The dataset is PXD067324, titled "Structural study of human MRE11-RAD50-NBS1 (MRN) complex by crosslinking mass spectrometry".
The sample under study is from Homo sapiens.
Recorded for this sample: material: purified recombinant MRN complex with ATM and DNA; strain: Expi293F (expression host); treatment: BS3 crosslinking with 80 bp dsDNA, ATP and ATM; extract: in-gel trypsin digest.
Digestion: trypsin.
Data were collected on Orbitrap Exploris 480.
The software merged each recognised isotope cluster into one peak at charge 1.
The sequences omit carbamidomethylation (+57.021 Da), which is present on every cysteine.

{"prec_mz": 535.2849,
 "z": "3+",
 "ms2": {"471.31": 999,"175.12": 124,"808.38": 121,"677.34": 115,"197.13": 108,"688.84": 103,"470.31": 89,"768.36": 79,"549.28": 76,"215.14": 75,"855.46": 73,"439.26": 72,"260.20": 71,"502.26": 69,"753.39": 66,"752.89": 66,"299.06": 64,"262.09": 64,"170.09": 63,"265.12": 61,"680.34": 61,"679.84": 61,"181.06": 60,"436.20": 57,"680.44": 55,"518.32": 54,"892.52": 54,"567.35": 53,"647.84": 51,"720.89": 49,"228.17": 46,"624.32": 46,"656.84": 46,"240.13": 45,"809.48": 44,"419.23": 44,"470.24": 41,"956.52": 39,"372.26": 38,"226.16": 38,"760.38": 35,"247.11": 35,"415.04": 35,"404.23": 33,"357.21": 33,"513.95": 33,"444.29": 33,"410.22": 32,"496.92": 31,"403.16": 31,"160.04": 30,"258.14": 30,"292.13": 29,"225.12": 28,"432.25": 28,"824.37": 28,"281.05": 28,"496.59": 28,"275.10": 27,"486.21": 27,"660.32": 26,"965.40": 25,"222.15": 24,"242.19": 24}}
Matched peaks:
* 260.20 = y(2) +LK
* 956.52 = y(7)
* 624.32 = y(9) 2+ +YQ
* 688.84 = y(10) 2+ +E
* 752.89 = y(11) 2+ +K
* 228.17 = b(2) +VK
* 357.21 = b(3) +E
* 242.19 = y(2)-H2O
* 679.84 = y(10)-H2O 2+
* 502.26 = b(4)-H2O
* 680.34 = y(10)-H2O 2+ isotope
* 753.39 = y(11) 2+ isotope
Likeliest peptide: VKEYQM[Dioxidation]ELKYLK [low, 40%]
Precursor neutral mass: 1602.833 Da